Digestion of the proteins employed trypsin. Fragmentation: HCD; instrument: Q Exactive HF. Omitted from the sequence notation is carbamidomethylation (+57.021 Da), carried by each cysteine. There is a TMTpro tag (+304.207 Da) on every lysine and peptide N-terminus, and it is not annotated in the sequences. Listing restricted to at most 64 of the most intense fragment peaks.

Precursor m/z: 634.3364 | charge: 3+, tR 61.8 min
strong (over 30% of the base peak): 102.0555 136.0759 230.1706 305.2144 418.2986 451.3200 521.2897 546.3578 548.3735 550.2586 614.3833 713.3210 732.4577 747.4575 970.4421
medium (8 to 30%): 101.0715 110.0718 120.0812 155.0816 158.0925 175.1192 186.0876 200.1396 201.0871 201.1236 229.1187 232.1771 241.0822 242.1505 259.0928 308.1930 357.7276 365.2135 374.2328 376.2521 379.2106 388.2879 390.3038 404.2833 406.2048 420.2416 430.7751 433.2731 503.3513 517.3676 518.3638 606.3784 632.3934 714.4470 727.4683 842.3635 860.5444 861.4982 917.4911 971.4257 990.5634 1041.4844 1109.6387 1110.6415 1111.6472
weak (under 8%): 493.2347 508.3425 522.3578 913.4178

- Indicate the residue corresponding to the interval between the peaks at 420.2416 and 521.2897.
  The spacing comes out at 101.0481. That corresponds to threonine (T), residue mass 101.0477.

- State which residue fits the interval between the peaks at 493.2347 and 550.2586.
  The interval measures 57.0239 and matches glycine (G), residue mass 57.0215.

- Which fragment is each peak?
  - y1, 175.12
- y4, 406.20
- y5, 493.23
- y6, 550.26
- y7, 713.32
- y8, 842.36
- b1, 420.24
- b2, 521.29
- b4, 747.46
- b5, 860.54
- y1-NH3, 158.09
- a3, 606.38
- LAG internal, 242.15
- imm(E), 102.06
- imm(Y), 136.08
- cleaved tag, 305.21

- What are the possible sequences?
  - DTIILAGAEYGSGSSR (almost certain)
Another precursor seems to contribute: AGISVEEANIYK (3+, m/z 634.70): b2 433.27, y1 451.32, b3 546.36, y2 614.38, y3 727.47, b5 732.46, b6 861.50